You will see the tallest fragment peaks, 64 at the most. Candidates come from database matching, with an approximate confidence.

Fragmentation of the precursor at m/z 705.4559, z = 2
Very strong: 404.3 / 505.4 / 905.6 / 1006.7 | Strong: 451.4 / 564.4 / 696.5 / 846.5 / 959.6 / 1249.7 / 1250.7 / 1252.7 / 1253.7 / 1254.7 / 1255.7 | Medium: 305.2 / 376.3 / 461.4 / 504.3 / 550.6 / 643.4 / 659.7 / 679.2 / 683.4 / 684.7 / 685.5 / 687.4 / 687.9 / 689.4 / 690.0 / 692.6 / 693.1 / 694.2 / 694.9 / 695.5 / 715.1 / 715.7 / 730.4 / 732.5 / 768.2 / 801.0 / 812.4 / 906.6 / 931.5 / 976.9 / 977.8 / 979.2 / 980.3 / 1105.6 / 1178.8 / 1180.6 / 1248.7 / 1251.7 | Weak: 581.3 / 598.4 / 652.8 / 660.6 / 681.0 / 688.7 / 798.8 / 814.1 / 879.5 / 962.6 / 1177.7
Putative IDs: {"(+304.21)-VTPLMIK(+304.21)": "tentative", "(+304.21)-VTPIMLK(+304.21)": "tentative"}
Precursor neutral mass: 1408.897 Da
Assignments for the first candidate: {"y6+": 1006.7, "y5+": 905.6, "b2+": 505.4, "b1+": 404.3, "y1+": 451.4, "precursor-H2O++": 696.5, "b5+": 846.5, "y2+": 564.4, "b6+": 959.6, "a1+": 376.3, "y3+": 695.5, "y5+ M+1": 906.6}

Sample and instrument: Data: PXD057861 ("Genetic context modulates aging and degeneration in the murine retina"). The sample is from Mus musculus. Recorded for this sample: material: retina; mixed conditions: nine mouse strains at 4, 12 and 18 months, both sexes, plus pooled carrier channel. The protein sample was treated with trypsin for digestion. The mass spectrometer used was Orbitrap Eclipse, with CID as the fragmentation method. Low-resolution MS/MS; allow 0.5 m/z on fragment masses.